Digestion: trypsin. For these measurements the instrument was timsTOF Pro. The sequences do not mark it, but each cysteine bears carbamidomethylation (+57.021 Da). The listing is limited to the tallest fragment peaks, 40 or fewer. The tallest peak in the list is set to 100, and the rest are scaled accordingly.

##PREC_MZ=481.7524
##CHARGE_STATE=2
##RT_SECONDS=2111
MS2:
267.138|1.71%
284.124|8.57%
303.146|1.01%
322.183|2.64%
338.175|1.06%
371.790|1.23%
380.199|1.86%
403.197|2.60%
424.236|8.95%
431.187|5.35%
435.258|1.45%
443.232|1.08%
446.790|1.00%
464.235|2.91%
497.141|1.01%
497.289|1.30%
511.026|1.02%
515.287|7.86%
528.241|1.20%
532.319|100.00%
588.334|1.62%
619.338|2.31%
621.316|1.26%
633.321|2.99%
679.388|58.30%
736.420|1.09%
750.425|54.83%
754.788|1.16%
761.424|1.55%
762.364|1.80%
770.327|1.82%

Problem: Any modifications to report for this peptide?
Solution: Negative.

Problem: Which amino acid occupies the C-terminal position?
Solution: Arginine, i.e. R.

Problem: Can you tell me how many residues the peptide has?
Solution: The peptide has 8 residues.

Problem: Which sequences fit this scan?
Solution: DPAFPLFR
Estimated confidence: 0.99

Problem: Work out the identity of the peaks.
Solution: 532.319 y(4), 679.388 y(5), 750.425 y(6), 424.236 y(7)^2+, 284.124 b(3), 515.287 y(4)-17, 431.187 b(4), 322.183 y(2), 403.197 a(4), 528.241 b(5)

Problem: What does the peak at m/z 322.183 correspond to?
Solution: Peak m/z 322.183 -> y(2): the last 2 residues (FR), charge 1+.

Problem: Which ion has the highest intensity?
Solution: The ion observed at m/z 532.319 is y(4). It represents the last 4 residues (PLFR), charge 1+.